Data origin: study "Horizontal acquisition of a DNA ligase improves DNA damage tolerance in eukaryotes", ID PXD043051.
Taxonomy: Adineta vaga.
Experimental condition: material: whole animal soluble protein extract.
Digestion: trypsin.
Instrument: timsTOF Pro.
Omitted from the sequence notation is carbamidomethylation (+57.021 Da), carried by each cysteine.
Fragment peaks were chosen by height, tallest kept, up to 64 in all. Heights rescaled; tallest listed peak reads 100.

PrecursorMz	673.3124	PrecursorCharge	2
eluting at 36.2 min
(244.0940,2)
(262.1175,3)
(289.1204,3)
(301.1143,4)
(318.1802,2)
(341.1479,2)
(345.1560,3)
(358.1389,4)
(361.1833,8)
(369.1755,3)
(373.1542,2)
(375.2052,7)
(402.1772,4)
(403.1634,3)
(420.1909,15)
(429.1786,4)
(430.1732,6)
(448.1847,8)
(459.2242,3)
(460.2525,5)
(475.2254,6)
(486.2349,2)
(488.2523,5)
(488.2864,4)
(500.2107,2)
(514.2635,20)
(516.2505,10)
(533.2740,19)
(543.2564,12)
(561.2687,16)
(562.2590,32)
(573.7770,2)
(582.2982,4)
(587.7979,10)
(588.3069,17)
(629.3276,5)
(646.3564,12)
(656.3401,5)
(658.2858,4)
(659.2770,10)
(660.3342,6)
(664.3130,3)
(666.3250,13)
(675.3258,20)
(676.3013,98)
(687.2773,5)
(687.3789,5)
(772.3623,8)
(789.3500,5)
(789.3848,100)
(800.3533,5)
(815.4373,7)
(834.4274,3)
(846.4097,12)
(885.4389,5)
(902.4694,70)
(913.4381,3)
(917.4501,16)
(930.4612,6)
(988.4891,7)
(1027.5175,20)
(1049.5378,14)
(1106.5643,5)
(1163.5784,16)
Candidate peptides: no reliable match
Observed mass: 1344.610 Da